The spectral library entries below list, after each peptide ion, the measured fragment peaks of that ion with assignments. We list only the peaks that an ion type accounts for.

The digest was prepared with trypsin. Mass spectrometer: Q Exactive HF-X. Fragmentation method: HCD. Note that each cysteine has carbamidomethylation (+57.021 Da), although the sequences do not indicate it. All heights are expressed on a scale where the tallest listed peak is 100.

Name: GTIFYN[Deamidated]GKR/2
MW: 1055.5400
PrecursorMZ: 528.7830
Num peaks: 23
120.083 39 immonium F
131.083 13 a(2)
136.078 18 immonium Y
141.068 6 b(2)-18
158.095 6 y(1)-17
159.079 18 b(2)
175.122 37 y(1)
187.147 10 int TI-28
215.142 7 int TI
233.168 17 int IF-28
244.169 4 a(3)
254.153 61 b(3)-18
261.163 12 int IF
272.165 16 b(3)
319.671 6 y(5)^2
360.241 49 y(3)
393.208 12 y(6)^2
449.750 5 y(7)^2
457.262 4 y(4)-18
475.269 67 y(4)
638.335 96 y(5)
785.406 100 y(6)
898.490 14 y(7)
Confidence: 0.99

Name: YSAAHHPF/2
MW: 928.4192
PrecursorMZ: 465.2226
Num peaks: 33
110.073 26 immonium H
120.083 7 immonium F
131.084 3 int SA-28
136.078 100 immonium Y
143.083 4 int AA
159.079 4 int SA
209.106 2 int AH
223.111 29 a(2)
233.095 12 b(2)-18
235.123 7 int HP
247.135 2 int HH-28
251.106 11 b(2)
263.143 37 y(2)
275.129 14 int HH
280.145 8 int AAH
304.133 7 b(3)-18
304.656 4 y(5)^2
322.146 2 b(3)
340.175 7 y(6)^2
346.167 9 int AHH
367.177 6 int SAAH
382.194 9 y(3)-18
383.691 12 y(7)^2
400.205 11 y(3)
417.206 17 int AAHH
456.219 4 precursor-18^2
530.244 5 b(5)
537.265 5 y(4)
608.304 6 y(5)
639.310 6 a(6)
667.305 6 b(6)
679.341 10 y(6)
766.373 13 y(7)
Confidence: 0.99

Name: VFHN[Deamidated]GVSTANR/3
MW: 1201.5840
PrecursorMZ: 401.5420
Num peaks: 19
110.073 32 immonium H
112.089 8 immonium R-17
120.083 9 immonium F
158.094 14 y(1)-17
175.121 100 y(1)
219.153 8 a(2)
231.130 6 y(4)^2
265.642 9 y(5)-18^2
272.139 8 y(2)-17
289.168 13 y(2)
319.650 17 b(6)-17^2
360.204 49 y(3)
384.210 6 b(3)
461.255 34 y(4)
548.287 40 y(5)
556.261 24 b(5)
627.335 8 a(6)
655.322 12 b(6)
704.368 8 y(7)
Confidence: 0.98

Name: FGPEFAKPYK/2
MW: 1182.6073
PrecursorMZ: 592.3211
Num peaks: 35
102.057 5 immonium E
120.083 85 immonium F
127.089 13 int GP-28
129.104 47 y(1)-18
130.088 20 y(1)-17
136.078 23 immonium Y
147.115 39 y(1)
155.084 16 int GP
177.105 12 a(2)
199.110 23 int PE-28
200.143 8 int AK
205.100 12 b(2)
227.106 37 int PE
233.132 5 int PY-28
261.127 6 int PY
284.128 14 int GPE
310.181 9 y(2)
374.177 11 int PEF
389.224 7 y(3)-18
403.202 9 a(4)
407.235 57 y(3)
431.199 7 b(4)
432.741 6 y(7)-18^2
445.217 7 int PEFA
481.269 9 y(8)-18^2
490.273 100 y(8)^2
518.784 51 y(9)^2
535.332 13 y(4)
573.312 8 int PEFAK
606.371 20 y(5)
753.440 46 y(6)
864.473 8 y(7)-18
882.485 29 y(7)
979.538 12 y(8)
1036.556 12 y(9)
Confidence: 0.99

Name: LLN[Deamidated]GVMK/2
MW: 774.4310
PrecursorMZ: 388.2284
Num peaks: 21
101.109 1 immonium K
104.055 9 immonium M
129.104 30 y(1)-18
130.088 13 y(1)-17
147.115 33 y(1)
173.059 2 int N[Deamidated]G
199.183 100 a(2)
201.126 4 int LN[Deamidated]-28
203.124 2 int VM-28
227.179 16 b(2)
229.121 3 int LN[Deamidated]
231.119 1 int VM
260.146 8 y(2)-18
272.128 38 int N[Deamidated]GV
278.157 59 y(2)
286.144 7 int LN[Deamidated]G
377.227 4 y(3)
403.168 4 int N[Deamidated]GVM
434.250 34 y(4)
549.278 97 y(5)
662.365 60 y(6)
Confidence: 0.99